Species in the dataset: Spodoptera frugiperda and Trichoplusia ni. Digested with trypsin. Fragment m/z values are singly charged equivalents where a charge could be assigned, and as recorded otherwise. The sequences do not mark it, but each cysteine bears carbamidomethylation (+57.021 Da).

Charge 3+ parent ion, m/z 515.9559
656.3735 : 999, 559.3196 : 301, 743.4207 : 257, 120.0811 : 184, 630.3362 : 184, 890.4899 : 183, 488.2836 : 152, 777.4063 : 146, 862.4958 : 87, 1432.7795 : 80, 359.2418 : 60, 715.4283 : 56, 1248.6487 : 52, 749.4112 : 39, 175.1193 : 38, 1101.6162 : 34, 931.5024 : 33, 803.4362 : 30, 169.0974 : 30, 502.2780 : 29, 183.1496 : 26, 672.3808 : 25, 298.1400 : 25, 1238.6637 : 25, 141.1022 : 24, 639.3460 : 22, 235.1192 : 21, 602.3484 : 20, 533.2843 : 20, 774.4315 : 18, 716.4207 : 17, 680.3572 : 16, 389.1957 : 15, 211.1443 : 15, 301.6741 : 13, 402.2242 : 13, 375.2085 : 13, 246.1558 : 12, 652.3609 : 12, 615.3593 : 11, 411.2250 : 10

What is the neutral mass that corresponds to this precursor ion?
From (m/z − 1.00728) × 3 we get 1544.846 Da.

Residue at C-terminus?
The residue is arginine (R).

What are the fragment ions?
y1	175.1193
y2	246.1558
y3	359.2418
y4	488.2836
y5	559.3196
y6	656.3735
y7	803.4362
y7^2	402.2242
y9	931.5024
y11	1101.6162
y12	1238.6637
y14	1432.7795
b2	211.1443
b5	502.2780
b6	615.3593
b7	672.3808
b8	743.4207
b9	890.4899
y6-NH3	639.3460
a2	183.1496
a8	715.4283
a9	862.4958
internal PA-CO	141.1022
internal PA	169.0974
internal PH	235.1192
internal PAE	298.1400
internal PPHG	389.1957
internal PAEL	411.2250
internal PHGLGA	533.2843
imm(F)	120.0811

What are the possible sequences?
{"LPPHGLGAFPAELAR": "high, 99%"}

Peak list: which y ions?
y1, y2, y3, y4, y5, y6, y7, y9, y11, y12 and y14.